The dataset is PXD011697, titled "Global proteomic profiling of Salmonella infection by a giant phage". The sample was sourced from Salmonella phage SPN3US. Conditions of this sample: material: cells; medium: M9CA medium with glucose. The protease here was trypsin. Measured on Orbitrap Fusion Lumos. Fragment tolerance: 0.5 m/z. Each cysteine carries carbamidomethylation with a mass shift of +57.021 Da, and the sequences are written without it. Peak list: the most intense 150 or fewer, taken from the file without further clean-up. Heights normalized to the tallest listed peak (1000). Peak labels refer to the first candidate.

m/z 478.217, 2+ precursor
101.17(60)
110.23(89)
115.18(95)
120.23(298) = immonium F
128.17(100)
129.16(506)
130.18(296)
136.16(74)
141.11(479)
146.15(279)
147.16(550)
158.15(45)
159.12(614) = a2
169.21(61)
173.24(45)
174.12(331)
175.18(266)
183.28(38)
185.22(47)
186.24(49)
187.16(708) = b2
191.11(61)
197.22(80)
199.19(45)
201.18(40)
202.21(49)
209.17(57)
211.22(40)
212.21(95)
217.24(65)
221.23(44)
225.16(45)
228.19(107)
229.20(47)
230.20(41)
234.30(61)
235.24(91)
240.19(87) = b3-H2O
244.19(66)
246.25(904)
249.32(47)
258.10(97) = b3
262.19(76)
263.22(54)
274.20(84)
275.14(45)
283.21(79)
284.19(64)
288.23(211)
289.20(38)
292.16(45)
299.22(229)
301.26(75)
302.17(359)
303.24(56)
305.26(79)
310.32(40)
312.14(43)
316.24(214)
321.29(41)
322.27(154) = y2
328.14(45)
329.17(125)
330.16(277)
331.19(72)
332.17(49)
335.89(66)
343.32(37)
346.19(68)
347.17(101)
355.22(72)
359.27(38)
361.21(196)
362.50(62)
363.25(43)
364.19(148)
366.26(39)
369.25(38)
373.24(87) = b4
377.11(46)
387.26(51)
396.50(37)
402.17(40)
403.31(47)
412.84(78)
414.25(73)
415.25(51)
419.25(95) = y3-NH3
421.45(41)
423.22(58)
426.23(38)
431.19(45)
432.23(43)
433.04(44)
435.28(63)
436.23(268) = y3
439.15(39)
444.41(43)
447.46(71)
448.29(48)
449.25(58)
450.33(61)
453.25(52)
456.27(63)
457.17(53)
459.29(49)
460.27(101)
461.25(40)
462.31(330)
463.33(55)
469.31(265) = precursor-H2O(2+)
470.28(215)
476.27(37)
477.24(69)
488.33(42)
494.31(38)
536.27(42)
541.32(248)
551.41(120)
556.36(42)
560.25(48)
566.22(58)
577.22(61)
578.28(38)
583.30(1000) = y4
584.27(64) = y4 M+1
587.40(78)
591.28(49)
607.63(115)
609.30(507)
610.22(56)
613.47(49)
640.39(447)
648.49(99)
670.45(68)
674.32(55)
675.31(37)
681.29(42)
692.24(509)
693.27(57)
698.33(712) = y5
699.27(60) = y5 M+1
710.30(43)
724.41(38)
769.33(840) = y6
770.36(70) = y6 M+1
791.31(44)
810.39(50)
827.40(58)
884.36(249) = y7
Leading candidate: ADADFNFR
Estimated probability: 0.99
Alternatives: none found
Modifications: none | Formula: C42H58N12O14 | Calculated mass: 954.4195 Da | Protein match: Tail-associated protein (SPN3US_0124, G5DEL7) | Protein positions: 583-590 | Species: Salmonella phage | Observed mass: 954.419 Da | Residues the ladder does not order: F7-R8